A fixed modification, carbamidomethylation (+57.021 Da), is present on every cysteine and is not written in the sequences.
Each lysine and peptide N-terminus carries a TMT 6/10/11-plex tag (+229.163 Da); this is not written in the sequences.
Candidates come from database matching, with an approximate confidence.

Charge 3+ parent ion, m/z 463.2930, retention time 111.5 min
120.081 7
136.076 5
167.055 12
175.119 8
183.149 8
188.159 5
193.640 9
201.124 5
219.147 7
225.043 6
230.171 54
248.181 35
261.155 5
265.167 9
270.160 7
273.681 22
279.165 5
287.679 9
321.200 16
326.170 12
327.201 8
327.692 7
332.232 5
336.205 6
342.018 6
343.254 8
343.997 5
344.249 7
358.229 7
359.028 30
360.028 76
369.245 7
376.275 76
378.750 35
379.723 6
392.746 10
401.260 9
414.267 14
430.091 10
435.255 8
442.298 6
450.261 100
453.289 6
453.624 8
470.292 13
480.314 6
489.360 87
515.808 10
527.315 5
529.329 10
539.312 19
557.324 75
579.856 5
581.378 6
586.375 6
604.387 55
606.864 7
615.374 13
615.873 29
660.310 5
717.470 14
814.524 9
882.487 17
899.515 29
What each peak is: y1 +K (376.275); y2 +L (489.360); y3 +D (604.387); y4 +L (717.470); y5 +P (814.524); b1 2+ +R (193.640); b3 2+ +TS (287.679); b4 2+ +P (336.205); b5 2+ +L (392.746); b6 +D (899.515); b6 2+ (450.261); y3-H2O (586.375); b2-NH3 (470.292); b3-NH3 (557.324); b3-NH3 2+ (279.165); b4-H2O 2+ (327.201); b4-NH3 2+ (327.692); b6-NH3 (882.487); int PLD (326.170); cleaved tag (230.171)
Peptide call: RTSPLDLK
Confidence in the match: almost certain, 99%
Modifications: only the fixed ones; Elemental formula: C56[13C]8H112N14[15N]2O17; Monoisotopic mass: 1386.8600 Da; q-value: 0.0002; Protein match: E3 ubiquitin-protein ligase UBR4 (UBR4, Q5T4S7); Position in protein: 4115-4122; Species: Homo sapiens; Neutral mass: 1386.857 Da; Order not fixed by the main ion series: T2-S3

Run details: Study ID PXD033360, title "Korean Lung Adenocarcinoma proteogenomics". Sample species: Homo sapiens. The sample: material: lung tissue; clinical group: never-smoker lung adenocarcinoma without EGFR or ALK alteration; extract: tryptic peptides, high-pH reversed-phase fraction, global proteome; fraction: 10. The protease used was trypsin. Which instrument and fragmentation? Q Exactive and HCD.